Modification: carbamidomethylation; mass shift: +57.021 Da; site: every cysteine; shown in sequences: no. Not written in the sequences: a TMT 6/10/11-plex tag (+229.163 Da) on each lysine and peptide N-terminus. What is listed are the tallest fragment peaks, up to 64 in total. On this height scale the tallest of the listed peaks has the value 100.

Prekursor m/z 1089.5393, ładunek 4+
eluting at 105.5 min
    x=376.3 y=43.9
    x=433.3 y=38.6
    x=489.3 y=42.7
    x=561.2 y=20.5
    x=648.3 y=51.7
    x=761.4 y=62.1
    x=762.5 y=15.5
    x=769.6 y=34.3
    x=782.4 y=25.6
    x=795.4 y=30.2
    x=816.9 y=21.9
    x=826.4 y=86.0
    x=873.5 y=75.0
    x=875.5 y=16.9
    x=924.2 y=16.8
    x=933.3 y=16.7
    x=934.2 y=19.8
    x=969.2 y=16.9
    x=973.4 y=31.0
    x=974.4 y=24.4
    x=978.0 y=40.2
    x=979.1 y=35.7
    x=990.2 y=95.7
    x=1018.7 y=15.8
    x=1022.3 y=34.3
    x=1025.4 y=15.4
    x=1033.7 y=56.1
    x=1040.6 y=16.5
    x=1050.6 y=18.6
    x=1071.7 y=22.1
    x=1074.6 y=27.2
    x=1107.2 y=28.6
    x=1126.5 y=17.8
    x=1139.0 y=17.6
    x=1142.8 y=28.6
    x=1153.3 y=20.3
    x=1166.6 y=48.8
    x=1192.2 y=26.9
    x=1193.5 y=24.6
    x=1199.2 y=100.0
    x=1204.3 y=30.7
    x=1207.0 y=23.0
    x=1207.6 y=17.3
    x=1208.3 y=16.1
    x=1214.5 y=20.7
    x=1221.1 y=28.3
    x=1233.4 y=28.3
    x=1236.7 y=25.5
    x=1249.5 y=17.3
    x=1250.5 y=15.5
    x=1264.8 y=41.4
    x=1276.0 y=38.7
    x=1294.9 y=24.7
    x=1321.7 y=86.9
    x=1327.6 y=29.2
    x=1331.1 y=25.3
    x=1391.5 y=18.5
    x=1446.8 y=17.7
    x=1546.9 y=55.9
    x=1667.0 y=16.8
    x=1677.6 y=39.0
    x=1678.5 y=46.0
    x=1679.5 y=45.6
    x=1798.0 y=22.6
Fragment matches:
| m/z | ion |
|---|---|
| 376.3 | y1 |
| 433.3 | y2 |
| 489.3 | b4++ |
| 561.2 | y3 |
| 648.3 | y4 |
| 761.4 | y5 |
| 762.5 | y5 isotope |
| 769.6 | b10++ |
| 826.4 | b11++ |
| 990.2 | b14++ |
| 1033.7 | b15++ |
| 1107.2 | b16++ |
| 1142.8 | b17++ |
| 1207.0 | b18++ |
| 1236.7 | y20-H2O++ |
| 1264.8 | b19++ |
| 1321.7 | b20++ |
| 1391.5 | b22-H3PO4++ |
| 1677.6 | b26++ |
| 1798.0 | b28++ |
Interpretation: KFQDLSEGSSISQLSFAEDIS[Phospho]ADEDDQILSQGK
Estimated probability: 0.95
Modifications: phosphorylation on S21
Molecular formula: C176[13C]12H300N42[15N]3O70P
Theoretical neutral mass: 4354.1350 Da
Explained intensity: 41%
Bonds covered: 16 of 32
Protein match: Ribosomal RNA processing protein 1 homolog B (RRP1B, Q14684)
Residues: 330-362
Precursor neutral mass: 4354.128 Da
Order not fixed by the main ion series: K1-D4, L5-S10, S12-L14, S21-D26, Q27-I28

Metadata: Source species: Homo sapiens. The sample: strain: HEK293T; material: cells; extract: phosphopeptide enrichment (Fe-NTA); fraction: 6. The protease used was trypsin. The instrument was Orbitrap Fusion Lumos, and the fragmentation method was CID. Low-resolution MS/MS; allow 0.5 m/z on fragment masses.